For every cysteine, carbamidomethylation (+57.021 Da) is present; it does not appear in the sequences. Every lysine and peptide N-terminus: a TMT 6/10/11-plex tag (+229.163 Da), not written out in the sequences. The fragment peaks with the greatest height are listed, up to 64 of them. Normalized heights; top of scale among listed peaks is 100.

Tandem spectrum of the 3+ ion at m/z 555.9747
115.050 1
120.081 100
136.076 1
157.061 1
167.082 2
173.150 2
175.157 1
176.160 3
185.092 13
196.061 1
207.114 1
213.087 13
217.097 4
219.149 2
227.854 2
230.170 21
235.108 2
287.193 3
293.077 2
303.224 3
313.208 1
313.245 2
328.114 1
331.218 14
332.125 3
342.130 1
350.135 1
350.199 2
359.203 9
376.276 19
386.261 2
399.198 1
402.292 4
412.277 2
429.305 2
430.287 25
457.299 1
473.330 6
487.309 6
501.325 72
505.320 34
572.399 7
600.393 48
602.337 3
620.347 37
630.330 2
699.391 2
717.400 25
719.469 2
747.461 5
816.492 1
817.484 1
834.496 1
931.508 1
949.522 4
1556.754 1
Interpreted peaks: y1 = 376.276, y2 = 505.320, y3 = 620.347, y4 = 717.400, y4++ = 359.203, b1 = 331.218, b2 = 430.287, b3 = 501.325, b4 = 600.393, b5 = 747.461, b6 = 834.496, b7 = 949.522, y2-H2O = 487.309, y3-H2O = 602.337, y4-H2O = 699.391, y4-H2O++ = 350.199, b2-H2O = 412.277, b7-H2O = 931.508, a1 = 303.224, a2 = 402.292, a3 = 473.330, a4 = 572.399, a5 = 719.469, internal DP-CO = 185.092, internal FS-CO = 207.114, internal DP = 213.087, internal FS-H2O = 217.097, internal FS = 235.108, internal DPD = 328.114, internal FSD-H2O = 332.125, internal PDE = 342.130, internal FSD = 350.135, F immonium = 120.081, whole tag = 230.170
Candidate: TVAVFSDPDEK (confident, 99%)
PTMs: only the fixed ones; Precursor mass error: -0.3 ppm; Explained intensity: 94%; Species: Drosophila melanogaster; Residues whose order the peaks leave open: none

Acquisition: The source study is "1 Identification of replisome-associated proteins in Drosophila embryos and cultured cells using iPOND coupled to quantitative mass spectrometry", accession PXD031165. The origin of the sample is Drosophila melanogaster. Sample conditions: extract: iPOND streptavidin pull-down of EdU-labelled nascent chromatin; multiplexed conditions: EdU pulse and thymidine chase replicates. The enzyme used for digestion was trypsin. The method of fragmentation was HCD.